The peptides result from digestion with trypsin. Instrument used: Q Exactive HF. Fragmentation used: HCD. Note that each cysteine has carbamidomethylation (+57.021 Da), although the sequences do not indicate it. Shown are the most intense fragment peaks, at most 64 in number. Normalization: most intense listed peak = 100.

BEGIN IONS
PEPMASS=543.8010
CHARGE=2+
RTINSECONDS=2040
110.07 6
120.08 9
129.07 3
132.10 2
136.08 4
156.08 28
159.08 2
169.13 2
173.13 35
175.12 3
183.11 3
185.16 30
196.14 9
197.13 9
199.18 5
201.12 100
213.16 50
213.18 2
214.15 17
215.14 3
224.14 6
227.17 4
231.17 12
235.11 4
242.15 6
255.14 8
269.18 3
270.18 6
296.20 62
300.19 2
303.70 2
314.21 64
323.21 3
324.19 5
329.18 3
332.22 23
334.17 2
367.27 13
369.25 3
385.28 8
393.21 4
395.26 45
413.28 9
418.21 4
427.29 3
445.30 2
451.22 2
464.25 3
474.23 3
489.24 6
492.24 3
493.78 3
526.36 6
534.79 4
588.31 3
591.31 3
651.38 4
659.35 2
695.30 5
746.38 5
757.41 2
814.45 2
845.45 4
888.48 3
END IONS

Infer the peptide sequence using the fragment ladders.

With m/z 543.8010 and charge 2+, the precursor has a neutral mass of 1085.587 Da.

Stepping through the y ions from the C-terminus, beginning from water plus a proton (19.018):
y1 156.08: +137.06 = H
y2 255.14: +99.06 = V
y3 418.21: +163.07 = Y
y4 489.24: +71.03 = A
y5 588.31: +99.07 = V
y6 659.35: +71.04 = A
y7 746.38: +87.03 = S
y8 845.45: +99.07 = V
How far from the last y ion to MH+? 241.14 = a mass that would fit L/I + Q

These singly charged ions give only part of the sequence: [241.14]VSAVAYVH.

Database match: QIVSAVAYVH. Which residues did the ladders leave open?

The gap of 241.14 is QI, calculated 241.143.
Whole peptide: calculated 1085.587 Da, measured 1085.587.

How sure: very high
Identified fragments: immonium H (110.07), immonium Y (136.08), y1 (156.08), a2 (214.15), b2-H2O (224.14), b2 (242.15), y2 (255.14), b3-H2O (323.21), b3-NH3 (324.19), y3 (418.21), y4 (489.24), prec-H2O++ (534.79), y5 (588.31), b7-H2O (651.38), y6 (659.35), y7 (746.38), b8-H2O (814.45), y8 (845.45)